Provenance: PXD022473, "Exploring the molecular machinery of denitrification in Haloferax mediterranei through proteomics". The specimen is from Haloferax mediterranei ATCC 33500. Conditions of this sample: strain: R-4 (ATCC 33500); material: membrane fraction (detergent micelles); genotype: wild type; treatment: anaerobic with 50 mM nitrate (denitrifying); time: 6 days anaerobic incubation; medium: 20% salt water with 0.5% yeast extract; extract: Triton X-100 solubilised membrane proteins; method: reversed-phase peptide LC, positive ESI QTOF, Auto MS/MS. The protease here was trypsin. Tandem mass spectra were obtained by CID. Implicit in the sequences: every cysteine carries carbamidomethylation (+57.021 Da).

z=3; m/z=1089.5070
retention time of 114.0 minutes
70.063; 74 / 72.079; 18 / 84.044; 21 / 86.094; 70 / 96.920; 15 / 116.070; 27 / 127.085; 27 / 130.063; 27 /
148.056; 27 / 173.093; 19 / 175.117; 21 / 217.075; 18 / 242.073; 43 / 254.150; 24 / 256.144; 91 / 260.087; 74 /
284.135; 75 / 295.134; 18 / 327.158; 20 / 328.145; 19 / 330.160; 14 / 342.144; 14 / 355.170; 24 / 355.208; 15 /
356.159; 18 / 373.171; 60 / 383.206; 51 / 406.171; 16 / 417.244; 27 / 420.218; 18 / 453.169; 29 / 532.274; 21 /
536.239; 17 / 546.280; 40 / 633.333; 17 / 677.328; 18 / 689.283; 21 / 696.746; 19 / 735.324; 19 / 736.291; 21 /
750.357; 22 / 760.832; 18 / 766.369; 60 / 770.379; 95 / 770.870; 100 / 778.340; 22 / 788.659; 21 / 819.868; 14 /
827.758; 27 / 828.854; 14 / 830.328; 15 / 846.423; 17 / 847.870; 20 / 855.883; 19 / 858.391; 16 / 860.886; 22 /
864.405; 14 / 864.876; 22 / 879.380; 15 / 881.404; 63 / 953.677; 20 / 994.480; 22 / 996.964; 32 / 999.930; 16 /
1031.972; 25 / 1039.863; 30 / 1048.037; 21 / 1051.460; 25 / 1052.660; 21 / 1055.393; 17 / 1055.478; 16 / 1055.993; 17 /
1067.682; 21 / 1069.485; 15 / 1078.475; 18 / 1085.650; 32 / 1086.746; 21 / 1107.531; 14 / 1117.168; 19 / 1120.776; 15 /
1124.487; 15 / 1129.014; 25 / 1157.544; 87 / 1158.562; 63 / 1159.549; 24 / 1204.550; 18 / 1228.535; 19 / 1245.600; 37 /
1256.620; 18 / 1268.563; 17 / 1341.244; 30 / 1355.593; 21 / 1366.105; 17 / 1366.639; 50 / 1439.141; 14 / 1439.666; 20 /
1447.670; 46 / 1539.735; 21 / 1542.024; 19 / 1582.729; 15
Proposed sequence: [+43.0058]-ESLYNQANQIAHDEAPWVYLDYADELR
Certainty: 0.90
Competing matches: none
Modifications: carbamylation on the N-terminus
Formula: C145H208N38O49
Calculated monoisotopic mass: 3265.4952 Da
Precursor mass error: +1.2 ppm
Observed mass: 3265.499 Da
Order not shown by the fragments: E1-S2, N5-Q6, A7-I10, A11-E14, P16-W17, Y22-A23, E25-L26
Assignments: 70.063 is imm P, 72.079 is imm V, 84.044 is imm E-H2O, 86.094 is imm L/I, 175.117 is y1+, 242.073 is b2-H2O+, 260.087 is b2+, 373.171 is b3+, 383.206 is int PWV, 406.171 is int YNQ, 417.244 is y3+, 453.169 is int AHDE, 532.274 is y4+, 536.239 is b4+, 766.369 is y6+, 770.379 is y12++, 778.340 is b6+, 819.868 is b14-H2O++, 828.854 is b14++, 855.883 is b15-NH3++, 881.404 is y7+, 994.480 is y8+, 996.964 is b17-H2O++, 1031.972 is y17++, 1055.478 is b18++, 1157.544 is y9+, 1204.550 is b10+, 1256.620 is y10+, 1439.141 is y24-NH3++, 1447.670 is y24++, 1539.735 is y12+